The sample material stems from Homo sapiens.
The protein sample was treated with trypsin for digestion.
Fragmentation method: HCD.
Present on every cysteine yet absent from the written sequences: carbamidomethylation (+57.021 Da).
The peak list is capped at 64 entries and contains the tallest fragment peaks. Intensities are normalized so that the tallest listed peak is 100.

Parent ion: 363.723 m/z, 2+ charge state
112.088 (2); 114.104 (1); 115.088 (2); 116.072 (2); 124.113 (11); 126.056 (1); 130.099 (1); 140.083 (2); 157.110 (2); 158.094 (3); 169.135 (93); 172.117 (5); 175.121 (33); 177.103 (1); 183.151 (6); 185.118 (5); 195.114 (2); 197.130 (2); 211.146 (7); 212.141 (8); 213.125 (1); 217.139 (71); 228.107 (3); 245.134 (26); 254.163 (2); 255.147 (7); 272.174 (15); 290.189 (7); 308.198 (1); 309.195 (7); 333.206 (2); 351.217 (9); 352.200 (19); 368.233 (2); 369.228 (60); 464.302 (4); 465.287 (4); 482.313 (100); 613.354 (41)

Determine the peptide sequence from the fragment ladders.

The precursor at m/z 363.723 with charge 2+ has a neutral mass of 725.431 Da.

In the y series, reading runs from the C-terminus and begins at water plus a proton (19.018):
y1 175.121: +156.103 = R
y2 272.174: +97.053 = P
y3 369.228: +97.054 = P
y4 482.313: +113.085 = L/I
y5 613.354: +131.041 = M
Remaining mass between the last y ion and MH+: 113.08 = L/I

The peptide that matches is IMLPPR, with a calculated mass of 725.426 Da. The ladders do not distinguish L from I.

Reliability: 99%
Peak labels:
175.121 → y(1)
272.174 → y(2)
369.228 → y(3)
482.313 → y(4)
613.354 → y(5)
245.134 → b(2)
157.110 → y(1)-18
158.094 → y(1)-17
254.163 → y(2)-18
255.147 → y(2)-17
351.217 → y(3)-18
352.200 → y(3)-17
464.302 → y(4)-18
465.287 → y(4)-17
217.139 → a(2)
183.151 → internal LP-28
195.114 → internal PP
211.146 → internal LP
308.198 → internal LPP
112.088 → R-17 immonium